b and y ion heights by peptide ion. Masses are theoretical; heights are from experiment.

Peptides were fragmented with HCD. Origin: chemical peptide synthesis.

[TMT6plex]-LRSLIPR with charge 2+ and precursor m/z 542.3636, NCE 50
175.119	999	y1
272.172	310	y2
343.254	160	b1
350.239	70	b4^2+
385.256	40	y3
498.340	90	y4
499.355	120	b2
585.372	120	y5
586.387	120	b3
699.471	110	b4
812.556	30	b5

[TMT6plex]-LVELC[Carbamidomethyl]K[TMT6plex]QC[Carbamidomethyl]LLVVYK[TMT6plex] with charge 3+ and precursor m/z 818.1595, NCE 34
343.254	619	b1
376.276	579	y1
442.323	360	b2
539.339	839	y2
571.365	320	b3
601.373	240	b6^2+
638.407	819	y3
665.402	370	b7^2+
684.449	130	b4
737.476	619	y4
745.417	589	b8^2+
801.959	949	b9^2+
804.999	140	y9^2+
850.560	370	y5
858.501	999	b10^2+
885.015	160	y10^2+
908.035	709	b11^2+
941.557	160	y11^2+
957.570	400	b12^2+
963.644	90	y6
1006.078	200	y12^2+
1039.101	70	b13^2+
1055.612	280	y13^2+
1123.675	100	y7
1251.733	40	y8

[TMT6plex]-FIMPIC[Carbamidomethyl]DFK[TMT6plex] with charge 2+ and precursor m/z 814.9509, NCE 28
376.276	130	y1
377.239	490	b1
490.323	629	b2
504.773	60	y6^2+
523.344	849	y2
570.293	50	y7^2+
621.363	999	b3
638.371	80	y3
718.416	20	b4
798.402	140	y4
831.500	90	b5
911.486	30	y5
991.531	30	b6
1008.539	669	y6
1106.558	340	b7
1139.579	240	y7
1252.663	140	y8

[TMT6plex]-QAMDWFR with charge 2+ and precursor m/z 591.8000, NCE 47
175.119	999	y1
322.187	150	y2
358.229	579	b1
429.266	470	b2
508.267	579	y3
560.306	170	b3
623.294	30	y4
675.333	709	b4
825.371	30	y6
861.413	10	b5

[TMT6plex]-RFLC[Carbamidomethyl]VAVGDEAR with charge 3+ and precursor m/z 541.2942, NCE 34
175.119	210	y1
193.639	30	b1^2+
246.156	629	y2
267.173	30	b2^2+
323.661	20	y6^2+
323.716	40	b3^2+
375.199	400	y3
386.271	20	b1
403.731	170	b4^2+
453.265	170	b5^2+
488.784	440	b6^2+
490.226	30	y4
538.318	280	b7^2+
547.247	440	y5
566.829	90	b8^2+
624.342	999	b9^2+
646.315	250	y6
646.424	20	b3
688.863	639	b10^2+
717.353	260	y7
724.382	100	b11^2+
806.454	20	b4
816.421	70	y8
905.523	20	b5
976.560	50	b6

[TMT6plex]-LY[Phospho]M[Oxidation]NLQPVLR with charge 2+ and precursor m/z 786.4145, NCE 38
175.119	999	y1
288.203	200	y2
343.254	639	b1
484.324	939	y4
586.284	240	b2
612.383	190	y5
725.467	170	y6
839.510	180	y7
847.362	150	b4
960.446	90	b5
1088.505	150	b6

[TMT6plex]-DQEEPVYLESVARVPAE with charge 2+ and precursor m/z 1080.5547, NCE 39
316.150	350	y3
345.197	999	b1
415.219	140	y4
473.256	549	b2
571.320	80	y5
602.298	899	b3
642.357	110	y6
731.341	909	b4
828.457	420	y8
873.449	300	b13^2+
927.462	629	b6
957.500	130	y9
1070.584	150	y10
1090.525	370	b7
1203.609	70	b8
1233.647	190	y11
1332.652	120	b9
1429.769	689	y13
1558.811	160	y14
1815.912	70	y16

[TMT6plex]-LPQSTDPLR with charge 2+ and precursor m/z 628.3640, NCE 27
175.119	100	y1
343.254	340	b1
385.256	999	y3
457.241	30	y8^2+
568.366	10	b3
688.362	10	y6
756.445	10	b5
871.472	859	b6
913.474	360	y8
1081.609	40	b8

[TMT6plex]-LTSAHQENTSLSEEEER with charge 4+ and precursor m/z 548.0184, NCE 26
175.119	133	y1
304.162	155	y2
389.664	178	y6^2+
433.204	244	y3
446.206	89	y7^2+
498.769	89	b7^2+
555.791	289	b8^2+
562.247	555	y4
606.315	400	b9^2+
649.831	666	b10^2+
691.289	444	y5
706.373	244	b11^2+
749.889	133	b12^2+
778.321	999	y6
891.405	178	y7

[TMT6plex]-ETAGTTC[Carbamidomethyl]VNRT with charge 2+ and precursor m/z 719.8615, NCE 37
276.167	120	y2
359.213	999	b1
390.210	100	y3
460.260	460	b2
489.278	80	y4
531.298	320	b3
588.319	250	b4
649.309	140	y5
660.332	679	b10^2+
689.367	649	b5
750.356	150	y6
790.414	320	b6
851.404	70	y7
908.425	280	y8
950.445	420	b7
979.463	370	y9
1049.513	170	b8
1080.510	579	y10
1163.556	100	b9

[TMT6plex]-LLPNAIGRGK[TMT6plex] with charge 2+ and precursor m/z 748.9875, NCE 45
343.254	999	b1
376.276	330	y1
433.297	210	y2
456.338	330	b2
521.322	40	y8^2+
646.420	30	y4
667.434	60	b4
738.471	70	b5
759.504	40	y5
830.541	40	y6
851.555	40	b6
944.584	40	y7
1041.637	300	y8
1064.678	30	b8
1154.721	90	y9

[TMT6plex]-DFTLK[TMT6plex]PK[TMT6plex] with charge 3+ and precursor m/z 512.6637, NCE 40
345.197	330	b1
376.276	250	y1
415.797	70	y3^2+
472.339	90	y4^2+
473.328	999	y2
492.266	150	b2
522.863	90	y5^2+
532.331	180	b5^2+
593.313	270	b3
596.397	220	y6^2+
706.397	190	b4
830.586	30	y3
1063.655	20	b5